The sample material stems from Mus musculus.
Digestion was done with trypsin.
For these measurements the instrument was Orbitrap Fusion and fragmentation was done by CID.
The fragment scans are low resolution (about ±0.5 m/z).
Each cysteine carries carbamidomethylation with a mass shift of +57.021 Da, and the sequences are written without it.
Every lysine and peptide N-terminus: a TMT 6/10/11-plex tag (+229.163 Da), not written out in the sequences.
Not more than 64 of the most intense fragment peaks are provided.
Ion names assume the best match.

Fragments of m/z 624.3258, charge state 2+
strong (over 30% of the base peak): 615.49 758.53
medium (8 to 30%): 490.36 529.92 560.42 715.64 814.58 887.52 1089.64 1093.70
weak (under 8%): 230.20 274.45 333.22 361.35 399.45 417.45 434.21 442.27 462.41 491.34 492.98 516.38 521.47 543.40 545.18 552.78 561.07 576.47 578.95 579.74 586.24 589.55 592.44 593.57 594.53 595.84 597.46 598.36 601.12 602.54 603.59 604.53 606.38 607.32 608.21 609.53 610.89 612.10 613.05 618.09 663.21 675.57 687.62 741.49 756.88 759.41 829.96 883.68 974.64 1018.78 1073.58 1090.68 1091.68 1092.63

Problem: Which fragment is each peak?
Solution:
274.45,y2 +VR
758.53,y6
887.52,y7 +E
361.35,b1 +M
490.36,b2 +E
715.64,b4 +PQ
814.58,b5 +V
974.64,b6 +C
1073.58,b7 +V
516.38,y4-NH3
741.49,y6-NH3
462.41,a2
615.49,p-H2O(2+)
491.34,b2 M+1
759.41,y6 M+1

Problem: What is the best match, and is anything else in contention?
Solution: MEPQVCVR
Match probability: 95%
Alternative assignments: n/a

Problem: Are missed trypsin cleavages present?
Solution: None.

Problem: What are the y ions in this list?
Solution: y2, y6 and y7.